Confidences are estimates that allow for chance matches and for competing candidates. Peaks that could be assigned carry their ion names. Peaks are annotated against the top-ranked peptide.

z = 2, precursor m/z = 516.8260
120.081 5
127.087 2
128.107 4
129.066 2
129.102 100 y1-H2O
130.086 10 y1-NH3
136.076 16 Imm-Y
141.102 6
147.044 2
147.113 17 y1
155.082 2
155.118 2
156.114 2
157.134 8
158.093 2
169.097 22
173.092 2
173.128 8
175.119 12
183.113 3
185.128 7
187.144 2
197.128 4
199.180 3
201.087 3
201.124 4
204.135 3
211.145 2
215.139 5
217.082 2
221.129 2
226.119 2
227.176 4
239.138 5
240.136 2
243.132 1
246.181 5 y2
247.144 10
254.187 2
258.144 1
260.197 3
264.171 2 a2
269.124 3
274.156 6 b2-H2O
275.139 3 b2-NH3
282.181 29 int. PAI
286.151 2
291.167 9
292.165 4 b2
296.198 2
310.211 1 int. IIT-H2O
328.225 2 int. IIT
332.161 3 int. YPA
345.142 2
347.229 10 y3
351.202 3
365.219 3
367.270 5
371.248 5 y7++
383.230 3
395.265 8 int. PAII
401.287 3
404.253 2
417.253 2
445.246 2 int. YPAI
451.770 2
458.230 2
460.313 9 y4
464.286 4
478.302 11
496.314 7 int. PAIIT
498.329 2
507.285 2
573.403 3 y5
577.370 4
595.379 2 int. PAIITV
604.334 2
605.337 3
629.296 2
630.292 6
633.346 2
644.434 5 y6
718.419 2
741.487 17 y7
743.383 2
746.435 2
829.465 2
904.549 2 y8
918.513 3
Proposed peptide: KYPAIITVK, probability 0.99
Modifications: none | Chemical formula: C50H85N11O12 | Bonds covered: 8 of 8 | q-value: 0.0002 | Neutral mass: 1031.637 Da

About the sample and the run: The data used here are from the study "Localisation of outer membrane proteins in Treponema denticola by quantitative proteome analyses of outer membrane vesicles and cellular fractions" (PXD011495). Sample origin: Treponema denticola ATCC 35405. Experimental condition: strain: ATCC 35405. Proteins were subjected to digestion with trypsin. What were the spectra measured on? Q Exactive.